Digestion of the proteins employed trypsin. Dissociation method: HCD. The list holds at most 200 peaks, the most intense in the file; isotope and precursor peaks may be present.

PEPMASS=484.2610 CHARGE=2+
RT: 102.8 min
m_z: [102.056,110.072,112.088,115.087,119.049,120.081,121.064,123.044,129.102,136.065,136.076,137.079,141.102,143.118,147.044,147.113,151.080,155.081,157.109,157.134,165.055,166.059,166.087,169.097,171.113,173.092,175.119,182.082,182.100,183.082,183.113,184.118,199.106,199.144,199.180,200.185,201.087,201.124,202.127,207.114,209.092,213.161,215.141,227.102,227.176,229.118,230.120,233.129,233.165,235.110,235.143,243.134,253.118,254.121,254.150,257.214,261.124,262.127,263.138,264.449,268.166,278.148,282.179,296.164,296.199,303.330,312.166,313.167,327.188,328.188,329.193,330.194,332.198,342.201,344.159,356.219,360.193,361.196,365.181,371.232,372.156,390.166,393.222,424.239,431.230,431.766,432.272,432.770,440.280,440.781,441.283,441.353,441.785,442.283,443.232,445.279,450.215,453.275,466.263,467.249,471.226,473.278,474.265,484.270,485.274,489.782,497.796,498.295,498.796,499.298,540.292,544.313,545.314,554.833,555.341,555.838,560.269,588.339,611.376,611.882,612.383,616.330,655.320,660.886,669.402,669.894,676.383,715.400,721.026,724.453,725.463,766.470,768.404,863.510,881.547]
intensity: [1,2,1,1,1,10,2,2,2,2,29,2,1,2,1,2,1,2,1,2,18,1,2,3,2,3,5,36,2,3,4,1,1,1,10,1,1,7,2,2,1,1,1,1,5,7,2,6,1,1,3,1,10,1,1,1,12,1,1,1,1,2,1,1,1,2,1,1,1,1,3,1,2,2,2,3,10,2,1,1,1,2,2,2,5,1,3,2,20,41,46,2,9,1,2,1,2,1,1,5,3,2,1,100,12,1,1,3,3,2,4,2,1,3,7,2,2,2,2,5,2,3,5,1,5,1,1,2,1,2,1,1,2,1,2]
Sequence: LIEPYVAY
Posterior probability: 98%
Runners-up: none found
Elemental formula: C48H70N8O13
Calculated monoisotopic mass: 966.5062 Da
Mass error: +1.3 ppm
Share of listed intensity explained: 21%
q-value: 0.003
Specificity: one end was not made by the enzyme
Residues whose order the peaks leave open: none
Annotated peaks: 182.082: y1 | 253.118: y2 | 227.176: b2 | 356.219: b3 | 453.275: b4 | 616.330: b5 | 715.400: b6 | 235.110: y2-H2O | 199.180: a2 | 588.339: a5 | 360.193: int(PYV) | 372.156: int(EPY-H2O) | 390.166: int(EPY) | 431.230: int(PYVA) | 102.056: imm(E) | 136.076: imm(Y) | 137.079: imm(Y)+i | 200.185: a2+i | 254.121: y2+i | 361.196: int(PYV)+i